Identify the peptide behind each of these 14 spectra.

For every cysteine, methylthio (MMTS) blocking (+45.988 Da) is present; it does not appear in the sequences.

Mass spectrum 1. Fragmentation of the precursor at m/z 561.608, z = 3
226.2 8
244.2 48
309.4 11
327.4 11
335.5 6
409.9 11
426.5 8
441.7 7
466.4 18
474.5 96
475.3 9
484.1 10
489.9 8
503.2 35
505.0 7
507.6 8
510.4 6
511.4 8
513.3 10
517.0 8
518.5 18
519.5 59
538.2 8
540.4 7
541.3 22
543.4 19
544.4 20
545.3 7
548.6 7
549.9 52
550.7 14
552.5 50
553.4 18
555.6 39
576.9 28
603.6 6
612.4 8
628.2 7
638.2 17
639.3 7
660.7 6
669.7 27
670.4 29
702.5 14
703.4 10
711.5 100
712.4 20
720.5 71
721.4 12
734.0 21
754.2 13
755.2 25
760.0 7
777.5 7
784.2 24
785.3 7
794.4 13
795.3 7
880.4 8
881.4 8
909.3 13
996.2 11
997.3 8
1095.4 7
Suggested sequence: ESQWDRPDKPAEPK
Probability: 0.99
Other possibilities: none found
Modifications: none
Identified fragments: 226.2 -> y2-H2O, 244.2 -> y2, 489.9 -> y12³⁺, 503.2 -> a4, 510.4 -> y9-H2O²⁺, 519.5 -> y9²⁺, 541.3 -> y5, 555.6 -> prec-H2O³⁺, 576.9 -> y10²⁺, 628.2 -> b5-H2O, 711.5 -> b12-H2O²⁺, 720.5 -> b12²⁺, 734.0 -> y12²⁺, 760.0 -> b13-H2O²⁺, 777.5 -> y13²⁺, 784.2 -> y7 or b6-H2O

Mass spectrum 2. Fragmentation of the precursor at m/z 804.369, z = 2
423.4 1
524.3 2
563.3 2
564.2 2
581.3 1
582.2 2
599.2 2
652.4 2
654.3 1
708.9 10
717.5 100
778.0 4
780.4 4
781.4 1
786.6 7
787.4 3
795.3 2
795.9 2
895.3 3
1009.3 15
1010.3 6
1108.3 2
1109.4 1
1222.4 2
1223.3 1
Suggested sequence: SSPNNVNDQQTFEK
Probability: 0.99
Other possibilities: none found
Modifications: none
Identified fragments: 524.3 -> y4, 717.5 -> y12²⁺, 780.4 -> y6, 781.4 -> y6 M+1, 895.3 -> y7, 1009.3 -> y8, 1010.3 -> y8 M+1, 1108.3 -> y9, 1109.4 -> y9 M+1

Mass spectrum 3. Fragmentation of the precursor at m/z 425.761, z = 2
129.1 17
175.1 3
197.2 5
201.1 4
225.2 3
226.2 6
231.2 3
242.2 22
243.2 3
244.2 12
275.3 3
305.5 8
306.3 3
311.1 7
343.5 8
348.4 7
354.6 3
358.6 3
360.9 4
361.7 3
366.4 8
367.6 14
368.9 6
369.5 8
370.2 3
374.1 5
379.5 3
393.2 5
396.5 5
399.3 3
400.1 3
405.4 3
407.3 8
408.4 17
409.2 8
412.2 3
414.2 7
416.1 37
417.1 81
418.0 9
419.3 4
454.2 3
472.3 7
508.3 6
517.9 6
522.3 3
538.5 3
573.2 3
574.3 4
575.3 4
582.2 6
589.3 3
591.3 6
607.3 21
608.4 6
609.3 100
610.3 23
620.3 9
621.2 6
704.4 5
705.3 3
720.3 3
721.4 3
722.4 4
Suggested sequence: LKHEVPK
Probability: 0.99
Other possibilities: none found
Modifications: none
Identified fragments: 129.1 -> y1-H2O, 225.2 -> b2-NH3, 226.2 -> y2-H2O, 242.2 -> b2, 244.2 -> y2, 305.5 -> y5²⁺, 369.5 -> y6²⁺, 417.1 -> prec-H2O²⁺, 472.3 -> y4, 508.3 -> b4, 589.3 -> b5-H2O, 591.3 -> y5-H2O, 607.3 -> b5, 608.4 -> b5 M+1, 609.3 -> y5, 610.3 -> y5 M+1, 704.4 -> b6, 705.3 -> b6 M+1

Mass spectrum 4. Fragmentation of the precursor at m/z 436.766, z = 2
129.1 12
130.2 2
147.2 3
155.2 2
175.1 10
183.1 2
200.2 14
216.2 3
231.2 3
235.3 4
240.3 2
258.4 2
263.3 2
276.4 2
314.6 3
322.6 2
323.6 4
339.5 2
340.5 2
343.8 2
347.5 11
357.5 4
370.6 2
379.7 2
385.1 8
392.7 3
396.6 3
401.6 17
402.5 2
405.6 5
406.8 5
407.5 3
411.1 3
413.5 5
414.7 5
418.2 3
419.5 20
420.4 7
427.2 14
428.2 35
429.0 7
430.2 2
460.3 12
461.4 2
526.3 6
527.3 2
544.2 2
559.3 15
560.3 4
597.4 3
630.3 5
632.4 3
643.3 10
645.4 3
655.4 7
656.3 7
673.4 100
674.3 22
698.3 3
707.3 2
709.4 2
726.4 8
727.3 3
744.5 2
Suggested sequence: AKNVIAEK
Probability: 0.99
Other possibilities: none found
Modifications: none
Identified fragments: 129.1 -> y1-H2O, 147.2 -> y1, 183.1 -> b2-NH3, 200.2 -> b2, 401.6 -> y7²⁺, 428.2 -> prec-H2O²⁺, 460.3 -> y4, 461.4 -> y4 M+1, 526.3 -> b5, 527.3 -> b5 M+1, 559.3 -> y5, 560.3 -> y5 M+1, 597.4 -> b6, 655.4 -> y6-H2O, 673.4 -> y6, 674.3 -> y6 M+1, 726.4 -> b7, 727.3 -> b7 M+1

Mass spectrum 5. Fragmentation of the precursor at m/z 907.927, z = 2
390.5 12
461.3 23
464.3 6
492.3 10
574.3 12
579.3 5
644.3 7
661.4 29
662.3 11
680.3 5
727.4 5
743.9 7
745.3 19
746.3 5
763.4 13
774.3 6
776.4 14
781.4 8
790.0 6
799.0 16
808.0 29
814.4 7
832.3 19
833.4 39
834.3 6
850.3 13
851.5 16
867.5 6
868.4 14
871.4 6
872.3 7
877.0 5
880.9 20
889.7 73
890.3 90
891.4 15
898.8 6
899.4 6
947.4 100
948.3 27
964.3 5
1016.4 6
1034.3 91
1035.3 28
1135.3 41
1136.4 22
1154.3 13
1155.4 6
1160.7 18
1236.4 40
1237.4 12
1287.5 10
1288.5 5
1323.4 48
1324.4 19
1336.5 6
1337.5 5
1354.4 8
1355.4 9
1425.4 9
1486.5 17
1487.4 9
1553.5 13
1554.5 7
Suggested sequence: LSQYSTTSGGGDSLAQSR
Probability: 0.99
Other possibilities: none found
Modifications: none
Identified fragments: 461.3 -> y4, 464.3 -> a4, 492.3 -> b4, 574.3 -> y5, 579.3 -> b5, 644.3 -> y6-NH3, 661.4 -> y6, 662.3 -> y6 M+1, 680.3 -> b6, 743.9 -> y15²⁺, 763.4 -> b7-H2O, 776.4 -> y7, 781.4 -> b7, 799.0 -> y16-H2O²⁺, 808.0 -> y16²⁺, 833.4 -> y8, 834.3 -> y8 M+1, 850.3 -> b8-H2O, 851.5 -> y17²⁺ or b8-NH3, 868.4 -> b8, 872.3 -> y9-H2O, 890.3 -> y9, 891.4 -> y9 M+1, 898.8 -> prec-H2O²⁺, 947.4 -> y10, 948.3 -> y10 M+1, 964.3 -> b10-H2O, 1016.4 -> y11-H2O, 1034.3 -> y11, 1035.3 -> y11 M+1, 1135.3 -> y12, 1154.3 -> b12, 1155.4 -> b12 M+1, 1236.4 -> y13, 1237.4 -> y13 M+1, 1323.4 -> y14, 1324.4 -> y14 M+1, 1336.5 -> b14-H2O, 1354.4 -> b14, 1355.4 -> b14 M+1, 1425.4 -> b15, 1486.5 -> y15, 1487.4 -> y15 M+1, 1553.5 -> b16, 1554.5 -> b16 M+1

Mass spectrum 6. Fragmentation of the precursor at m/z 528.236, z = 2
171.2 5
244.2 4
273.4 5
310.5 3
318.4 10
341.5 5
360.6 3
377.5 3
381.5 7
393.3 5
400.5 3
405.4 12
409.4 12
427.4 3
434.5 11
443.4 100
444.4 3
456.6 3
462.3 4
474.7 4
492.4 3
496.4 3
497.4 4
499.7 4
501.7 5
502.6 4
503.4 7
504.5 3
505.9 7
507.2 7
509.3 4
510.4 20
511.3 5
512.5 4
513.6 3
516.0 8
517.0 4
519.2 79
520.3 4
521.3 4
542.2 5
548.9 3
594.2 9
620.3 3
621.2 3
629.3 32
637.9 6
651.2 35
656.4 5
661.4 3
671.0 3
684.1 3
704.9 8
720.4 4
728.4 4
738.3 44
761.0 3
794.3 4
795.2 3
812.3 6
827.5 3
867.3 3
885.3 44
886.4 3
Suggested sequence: GIFSGSNCPK
Probability: 0.99
Other possibilities: none found
Modifications: only the fixed ones
Identified fragments: 171.2 -> b2, 244.2 -> y2, 393.3 -> y3, 434.5 -> y8-H2O²⁺, 443.4 -> y8²⁺, 462.3 -> b5, 507.2 -> y4, 519.2 -> prec-H2O²⁺, 521.3 -> a6, 594.2 -> y5, 651.2 -> y6, 720.4 -> y7-H2O, 738.3 -> y7, 794.3 -> b8-H2O, 812.3 -> b8, 867.3 -> y8-H2O, 885.3 -> y8, 886.4 -> y8 M+1

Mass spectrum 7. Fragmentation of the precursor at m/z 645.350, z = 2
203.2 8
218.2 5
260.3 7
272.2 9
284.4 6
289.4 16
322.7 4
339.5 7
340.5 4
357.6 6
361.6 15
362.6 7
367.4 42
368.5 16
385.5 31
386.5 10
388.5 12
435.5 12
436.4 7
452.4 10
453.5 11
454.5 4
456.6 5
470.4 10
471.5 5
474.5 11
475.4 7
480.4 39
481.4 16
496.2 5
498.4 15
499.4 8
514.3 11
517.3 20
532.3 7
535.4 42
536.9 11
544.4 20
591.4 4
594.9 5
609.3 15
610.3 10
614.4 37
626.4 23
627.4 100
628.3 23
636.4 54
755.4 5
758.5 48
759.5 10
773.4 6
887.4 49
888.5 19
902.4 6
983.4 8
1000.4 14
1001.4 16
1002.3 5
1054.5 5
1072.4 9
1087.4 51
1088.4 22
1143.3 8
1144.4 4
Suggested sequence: TTSLELQEVAAK
Probability: 0.99
Other possibilities: none found
Modifications: none
Identified fragments: 203.2 -> b2, 218.2 -> y2, 272.2 -> b3-H2O or y3-NH3, 289.4 -> y3, 514.3 -> b5-H2O, 517.3 -> y5, 532.3 -> b5, 535.4 -> y10-H2O²⁺, 544.4 -> y10²⁺, 594.9 -> y11²⁺, 636.4 -> prec-H2O²⁺, 755.4 -> b7-H2O, 758.5 -> y7, 759.5 -> y7 M+1, 773.4 -> b7, 887.4 -> y8, 888.5 -> y8 M+1, 902.4 -> b8, 1000.4 -> y9, 1001.4 -> b9, 1002.3 -> b9 M+1, 1054.5 -> b10-H2O, 1072.4 -> b10, 1087.4 -> y10, 1088.4 -> y10 M+1

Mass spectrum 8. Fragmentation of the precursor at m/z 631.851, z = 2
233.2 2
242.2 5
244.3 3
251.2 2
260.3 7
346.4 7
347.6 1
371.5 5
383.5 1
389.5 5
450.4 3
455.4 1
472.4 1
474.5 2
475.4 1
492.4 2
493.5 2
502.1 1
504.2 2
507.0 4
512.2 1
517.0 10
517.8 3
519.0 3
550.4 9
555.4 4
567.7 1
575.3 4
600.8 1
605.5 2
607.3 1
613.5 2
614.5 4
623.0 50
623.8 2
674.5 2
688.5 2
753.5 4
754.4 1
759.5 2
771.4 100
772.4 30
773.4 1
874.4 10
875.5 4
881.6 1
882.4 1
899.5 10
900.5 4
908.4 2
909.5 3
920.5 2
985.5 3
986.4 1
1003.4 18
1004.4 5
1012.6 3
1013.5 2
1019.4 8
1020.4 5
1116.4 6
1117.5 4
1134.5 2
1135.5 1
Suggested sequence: YSLKPVADELK
Probability: 0.99
Other possibilities: none found
Modifications: none
Identified fragments: 233.2 -> b2-H2O, 242.2 -> y2-H2O, 260.3 -> y2, 450.4 -> y8²⁺, 492.4 -> b4, 507.0 -> y9²⁺, 550.4 -> y10²⁺, 575.3 -> y5, 623.0 -> prec-H2O²⁺, 753.5 -> y7-H2O, 771.4 -> y7, 772.4 -> y7 M+1, 874.4 -> b8, 875.5 -> b8 M+1, 899.5 -> y8, 900.5 -> y8 M+1, 985.5 -> b9-H2O, 1003.4 -> b9, 1004.4 -> b9 M+1, 1012.6 -> y9, 1013.5 -> y9 M+1, 1116.4 -> b10, 1117.5 -> b10 M+1

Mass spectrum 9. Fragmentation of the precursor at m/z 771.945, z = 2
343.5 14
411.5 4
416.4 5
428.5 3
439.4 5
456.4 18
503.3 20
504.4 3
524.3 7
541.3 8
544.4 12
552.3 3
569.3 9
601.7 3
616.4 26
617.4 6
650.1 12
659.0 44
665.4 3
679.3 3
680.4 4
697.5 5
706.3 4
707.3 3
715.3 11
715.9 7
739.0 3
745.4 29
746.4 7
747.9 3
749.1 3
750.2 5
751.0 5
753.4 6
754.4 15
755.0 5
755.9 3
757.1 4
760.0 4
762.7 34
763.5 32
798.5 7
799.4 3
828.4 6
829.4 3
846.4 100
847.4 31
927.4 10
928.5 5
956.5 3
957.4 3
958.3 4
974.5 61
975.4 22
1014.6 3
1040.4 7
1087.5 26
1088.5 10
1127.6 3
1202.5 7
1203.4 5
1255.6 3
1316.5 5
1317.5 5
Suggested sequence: LLNDLKTELSQLR
Probability: 0.99
Other possibilities: none found
Modifications: none
Identified fragments: 439.4 -> b4-NH3, 456.4 -> b4, 503.3 -> y4, 504.4 -> y4 M+1, 541.3 -> a5, 544.4 -> y9²⁺, 552.3 -> b5-NH3, 569.3 -> b5, 616.4 -> y5, 617.4 -> y5 M+1, 659.0 -> y11²⁺, 679.3 -> b6-H2O, 680.4 -> b6-NH3, 697.5 -> b6, 715.3 -> y12²⁺, 745.4 -> y6, 746.4 -> y6 M+1, 762.7 -> prec-H2O²⁺, 798.5 -> b7, 799.4 -> b7 M+1, 828.4 -> y7-H2O, 846.4 -> y7, 847.4 -> y7 M+1, 927.4 -> b8, 928.5 -> b8 M+1, 956.5 -> y8-H2O, 974.5 -> y8, 975.4 -> y8 M+1, 1040.4 -> b9, 1087.5 -> y9, 1088.5 -> y9 M+1, 1127.6 -> b10, 1255.6 -> b11, 1316.5 -> y11, 1317.5 -> y11 M+1

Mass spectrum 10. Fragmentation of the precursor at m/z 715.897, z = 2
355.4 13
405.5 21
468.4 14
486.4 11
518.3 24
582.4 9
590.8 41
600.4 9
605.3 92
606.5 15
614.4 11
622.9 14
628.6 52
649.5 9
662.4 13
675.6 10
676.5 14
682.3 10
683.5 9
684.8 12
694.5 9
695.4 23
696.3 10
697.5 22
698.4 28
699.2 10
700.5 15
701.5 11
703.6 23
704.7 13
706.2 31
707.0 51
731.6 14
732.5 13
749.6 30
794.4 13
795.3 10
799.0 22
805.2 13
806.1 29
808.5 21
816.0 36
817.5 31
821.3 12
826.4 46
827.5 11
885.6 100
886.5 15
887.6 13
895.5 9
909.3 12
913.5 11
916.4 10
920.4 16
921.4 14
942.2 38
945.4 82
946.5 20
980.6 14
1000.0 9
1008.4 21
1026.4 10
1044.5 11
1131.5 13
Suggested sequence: ADLSVQVLSLTER
Probability: 0.99
Other possibilities: none found
Modifications: none
Identified fragments: 486.4 -> b5, 518.3 -> y4, 605.3 -> y5, 606.5 -> y5 M+1, 614.4 -> b6, 622.9 -> y11²⁺, 695.4 -> b7-H2O, 707.0 -> prec-H2O²⁺, 808.5 -> b8-H2O, 817.5 -> y7, 826.4 -> b8, 827.5 -> b8 M+1, 895.5 -> b9-H2O, 913.5 -> b9, 945.4 -> y8, 946.5 -> y8 M+1, 1044.5 -> y9, 1131.5 -> y10

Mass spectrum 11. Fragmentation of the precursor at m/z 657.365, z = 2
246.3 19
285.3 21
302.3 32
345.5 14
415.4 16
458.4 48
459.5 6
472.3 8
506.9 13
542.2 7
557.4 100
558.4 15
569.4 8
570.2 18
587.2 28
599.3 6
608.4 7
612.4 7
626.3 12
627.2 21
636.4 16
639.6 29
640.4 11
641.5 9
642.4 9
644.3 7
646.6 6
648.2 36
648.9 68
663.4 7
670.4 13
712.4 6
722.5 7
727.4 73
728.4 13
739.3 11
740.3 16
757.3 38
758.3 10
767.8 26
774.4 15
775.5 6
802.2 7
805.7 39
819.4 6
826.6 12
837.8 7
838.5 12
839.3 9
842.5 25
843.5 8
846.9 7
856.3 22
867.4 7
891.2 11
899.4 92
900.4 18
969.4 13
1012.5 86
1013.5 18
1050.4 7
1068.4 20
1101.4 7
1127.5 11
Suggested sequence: WDLGDGIVLVAR
Probability: 0.99
Other possibilities: none found
Modifications: none
Identified fragments: 246.3 -> y2, 302.3 -> b2, 415.4 -> b3, 458.4 -> y4, 459.5 -> y4 M+1, 472.3 -> b4, 506.9 -> y10²⁺, 557.4 -> y5, 558.4 -> y5 M+1, 569.4 -> b5-H2O, 587.2 -> b5, 626.3 -> b6-H2O, 644.3 -> b6, 648.2 -> prec-H2O²⁺, 670.4 -> y6, 727.4 -> y7, 728.4 -> y7 M+1, 739.3 -> b7-H2O, 757.3 -> b7, 758.3 -> b7 M+1, 838.5 -> b8-H2O, 842.5 -> y8, 843.5 -> y8 M+1, 856.3 -> b8, 899.4 -> y9, 900.4 -> y9 M+1, 969.4 -> b9, 1012.5 -> y10, 1013.5 -> y10 M+1, 1050.4 -> b10-H2O, 1068.4 -> b10, 1127.5 -> y11

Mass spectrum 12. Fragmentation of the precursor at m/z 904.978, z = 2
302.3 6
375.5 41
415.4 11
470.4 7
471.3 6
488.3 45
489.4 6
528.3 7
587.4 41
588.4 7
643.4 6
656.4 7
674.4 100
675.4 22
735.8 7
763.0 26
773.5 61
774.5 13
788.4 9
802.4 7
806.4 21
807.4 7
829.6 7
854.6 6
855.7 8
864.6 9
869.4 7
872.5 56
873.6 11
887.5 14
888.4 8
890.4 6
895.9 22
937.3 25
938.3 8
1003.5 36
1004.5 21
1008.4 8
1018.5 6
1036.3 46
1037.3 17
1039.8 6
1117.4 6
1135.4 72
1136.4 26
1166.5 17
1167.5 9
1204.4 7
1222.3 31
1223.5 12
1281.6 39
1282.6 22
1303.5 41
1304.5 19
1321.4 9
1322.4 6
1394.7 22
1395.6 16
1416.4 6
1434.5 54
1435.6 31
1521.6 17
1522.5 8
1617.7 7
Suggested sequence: DGEIIDYMVVSVLSLR
Probability: 0.99
Other possibilities: none found
Modifications: none
Identified fragments: 302.3 -> b3, 375.5 -> y3, 415.4 -> b4, 470.4 -> y4-H2O, 488.3 -> y4, 489.4 -> y4 M+1, 528.3 -> b5, 587.4 -> y5, 588.4 -> y5 M+1, 643.4 -> b6, 656.4 -> y6-H2O, 674.4 -> y6, 675.4 -> y6 M+1, 773.5 -> y7, 774.5 -> y7 M+1, 788.4 -> b7-H2O, 806.4 -> b7, 807.4 -> b7 M+1, 854.6 -> y8-H2O, 872.5 -> y8, 873.6 -> y8 M+1, 895.9 -> prec-H2O²⁺, 937.3 -> b8, 938.3 -> b8 M+1, 1003.5 -> y9, 1004.5 -> y9 M+1, 1008.4 -> a9, 1018.5 -> b9-H2O, 1036.3 -> b9, 1037.3 -> b9 M+1, 1117.4 -> b10-H2O, 1135.4 -> b10, 1136.4 -> b10 M+1, 1166.5 -> y10, 1167.5 -> y10 M+1, 1204.4 -> b11-H2O, 1222.3 -> b11, 1223.5 -> b11 M+1, 1281.6 -> y11, 1282.6 -> y11 M+1, 1303.5 -> b12-H2O, 1304.5 -> b12-H2O M+1, 1321.4 -> b12, 1322.4 -> b12 M+1, 1394.7 -> y12, 1395.6 -> y12 M+1, 1434.5 -> b13, 1435.6 -> b13 M+1, 1521.6 -> b14, 1522.5 -> b14 M+1, 1617.7 -> b15-NH3

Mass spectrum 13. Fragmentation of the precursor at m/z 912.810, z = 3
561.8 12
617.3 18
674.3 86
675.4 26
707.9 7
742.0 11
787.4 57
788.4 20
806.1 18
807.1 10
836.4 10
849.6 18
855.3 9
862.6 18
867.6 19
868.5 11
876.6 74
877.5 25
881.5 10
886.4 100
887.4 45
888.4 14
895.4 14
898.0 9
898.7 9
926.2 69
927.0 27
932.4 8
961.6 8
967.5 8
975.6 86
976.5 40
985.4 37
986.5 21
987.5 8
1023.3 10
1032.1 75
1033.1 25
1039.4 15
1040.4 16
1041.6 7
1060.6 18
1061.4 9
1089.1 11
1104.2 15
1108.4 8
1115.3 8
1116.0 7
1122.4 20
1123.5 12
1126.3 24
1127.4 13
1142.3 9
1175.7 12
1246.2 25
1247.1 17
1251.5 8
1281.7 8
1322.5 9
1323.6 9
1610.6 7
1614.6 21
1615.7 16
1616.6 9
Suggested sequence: TERPVNSAALSPVYEHVVLGGGQEAR
Probability: 0.99
Other possibilities: none found
Modifications: none
Identified fragments: 561.8 -> y11²⁺, 617.3 -> y6, 674.3 -> y7, 675.4 -> y7 M+1, 707.9 -> y13²⁺, 787.4 -> y8, 788.4 -> y8 M+1, 806.1 -> y15²⁺, 849.6 -> y16²⁺, 855.3 -> b8, 867.6 -> b16-H2O²⁺, 876.6 -> b16²⁺, 886.4 -> y9, 887.4 -> y9 M+1, 926.2 -> b17²⁺, 932.4 -> y18-H2O²⁺, 967.5 -> y10-H2O, 975.6 -> b18²⁺, 985.4 -> y10, 986.5 -> y10 M+1, 1032.1 -> b19²⁺, 1039.4 -> b10, 1060.6 -> b20²⁺, 1089.1 -> b21²⁺, 1108.4 -> b11-H2O or b22-H2O²⁺, 1122.4 -> y11, 1123.5 -> y11 M+1, 1126.3 -> b11, 1127.4 -> b11 M+1, 1175.7 -> y23²⁺, 1246.2 -> b24²⁺, 1251.5 -> y12, 1281.7 -> b25²⁺, 1322.5 -> b13, 1323.6 -> b13 M+1, 1610.6 -> y15, 1614.6 -> b15, 1615.7 -> b15 M+1

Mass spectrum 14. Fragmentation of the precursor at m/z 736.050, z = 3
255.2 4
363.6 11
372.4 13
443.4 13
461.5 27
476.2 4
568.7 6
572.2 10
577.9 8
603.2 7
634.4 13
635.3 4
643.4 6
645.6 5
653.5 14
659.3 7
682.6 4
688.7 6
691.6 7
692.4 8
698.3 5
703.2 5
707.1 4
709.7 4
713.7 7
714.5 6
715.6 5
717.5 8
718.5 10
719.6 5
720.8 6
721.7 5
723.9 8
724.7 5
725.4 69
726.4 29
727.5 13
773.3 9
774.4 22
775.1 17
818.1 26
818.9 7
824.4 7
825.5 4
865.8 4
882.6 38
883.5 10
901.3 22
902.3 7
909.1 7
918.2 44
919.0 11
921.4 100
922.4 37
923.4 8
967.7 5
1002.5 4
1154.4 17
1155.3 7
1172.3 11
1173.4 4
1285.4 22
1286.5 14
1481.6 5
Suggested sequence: [Acetyl]-TEVAESGGKPSSLPVPLSSGHK
Probability: 0.99
Other possibilities: none found
Modifications: acetylation on the N-terminus
Identified fragments: 255.2 -> b2-H2O, 363.6 -> y7²⁺, 443.4 -> b4, 461.5 -> y9²⁺, 572.2 -> b5, 577.9 -> b12-H2O²⁺, 634.4 -> b13-H2O²⁺, 643.4 -> b13²⁺, 653.5 -> y13²⁺, 659.3 -> b6, 698.3 -> b7-H2O, 717.5 -> y14²⁺, 725.4 -> y7, 726.4 -> y7 M+1, 773.3 -> b8, 774.4 -> y16²⁺, 818.1 -> y17²⁺, 824.4 -> y8, 825.5 -> y8 M+1, 882.6 -> y18²⁺, 901.3 -> b9, 902.3 -> b9 M+1, 918.2 -> y19²⁺, 921.4 -> y9, 922.4 -> y9 M+1, 967.7 -> y20²⁺, 1154.4 -> b12-H2O, 1155.3 -> b12-H2O M+1, 1172.3 -> b12, 1173.4 -> b12 M+1, 1285.4 -> b13, 1286.5 -> b13 M+1, 1481.6 -> b15

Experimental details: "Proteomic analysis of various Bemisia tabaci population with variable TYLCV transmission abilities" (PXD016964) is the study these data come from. The sample was taken from Bemisia tabaci. The sample: material: whole adult insects; medium: cotton seedlings. The digest was prepared with trypsin. Recorded on LTQ Orbitrap Velos. The fragment scans are low resolution (about ±0.5 m/z).